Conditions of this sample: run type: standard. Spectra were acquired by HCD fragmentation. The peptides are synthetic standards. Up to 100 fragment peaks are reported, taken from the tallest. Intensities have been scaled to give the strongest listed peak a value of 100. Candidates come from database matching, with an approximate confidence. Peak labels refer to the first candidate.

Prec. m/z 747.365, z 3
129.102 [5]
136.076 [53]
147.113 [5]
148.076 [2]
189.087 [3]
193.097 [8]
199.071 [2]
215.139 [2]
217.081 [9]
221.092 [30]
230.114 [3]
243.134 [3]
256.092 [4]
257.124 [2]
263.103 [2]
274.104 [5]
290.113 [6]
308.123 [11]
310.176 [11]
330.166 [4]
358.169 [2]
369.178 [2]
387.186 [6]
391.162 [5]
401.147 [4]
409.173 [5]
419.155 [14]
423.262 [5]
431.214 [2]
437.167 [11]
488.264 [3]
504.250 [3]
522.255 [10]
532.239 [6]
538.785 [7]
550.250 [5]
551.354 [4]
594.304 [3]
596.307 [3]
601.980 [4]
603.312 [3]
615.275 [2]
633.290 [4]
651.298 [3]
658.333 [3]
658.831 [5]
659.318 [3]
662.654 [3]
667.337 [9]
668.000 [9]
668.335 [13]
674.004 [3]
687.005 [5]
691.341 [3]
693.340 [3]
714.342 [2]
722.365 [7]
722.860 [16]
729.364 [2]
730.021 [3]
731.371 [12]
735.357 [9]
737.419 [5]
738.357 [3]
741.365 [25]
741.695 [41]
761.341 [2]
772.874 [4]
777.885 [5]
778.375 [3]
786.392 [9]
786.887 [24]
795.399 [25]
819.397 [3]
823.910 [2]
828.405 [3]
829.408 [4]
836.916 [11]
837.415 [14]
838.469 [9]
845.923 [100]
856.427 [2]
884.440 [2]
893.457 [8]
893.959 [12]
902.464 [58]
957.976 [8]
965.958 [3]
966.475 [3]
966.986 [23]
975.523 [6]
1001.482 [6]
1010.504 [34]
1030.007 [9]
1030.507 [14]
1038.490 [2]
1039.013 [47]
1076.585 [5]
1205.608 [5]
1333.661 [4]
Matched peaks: y1 147.113, y2 310.176, y3 423.262, y4 551.354, y6 737.419, y7 838.469, y8 975.523, y8^2 488.264, y9^2 538.785, y10 1205.608, y10^2 603.312, y11 1333.661, y11^2 667.337, y12^2 731.371, y13^2 795.399, y14^2 845.923, y15^2 902.464, y16^2 966.986, y17^2 1010.504, y17^3 674.004, y18^2 1039.013, b2 221.092, b3 308.123, b4 437.167, b5 550.250, b6 651.298, b17^2 965.958, y1-H2O 129.102, y10-H2O^2 594.304, y11-H2O^2 658.333, y11-NH3^2 658.831, y12-H2O^2 722.365, y12-NH3^2 722.860, y13-H2O^2 786.392, y13-NH3^2 786.887, y14-H2O^2 836.916, y14-NH3^2 837.415, y15-H2O^2 893.457, y15-NH3^2 893.959, y16-H2O^2 957.976, y18-H2O^2 1030.007, y18-NH3^2 1030.507, b3-H2O 290.113, b4-H2O 419.155, b5-H2O 532.239, b6-H2O 633.290, b7-H2O 761.341, b18-H2O^2 1038.490, a2 193.097, a4 409.173, a5 522.255, parent-H2O^3 741.365, parent-NH3^3 741.695, internal-SE-CO 189.087, internal-SE-H2O 199.071, internal-LT 215.139, internal-SE 217.081, internal-TQ 230.114, internal-EL 243.134, internal-GSE-H2O 256.092, internal-QQ 257.124, internal-GSE 274.104, internal-SEL 330.166, internal-TQQ 358.169, internal-GSEL 387.186, internal-SELT 431.214, immonium Y 136.076
Rank 1: YGSELTQQQETHTGEKLYK (confident, 99%)
Chemical formula: C97H150N26O35
Precursor neutral mass: 2239.073 Da
Order not fixed by the main ion series: G14-E15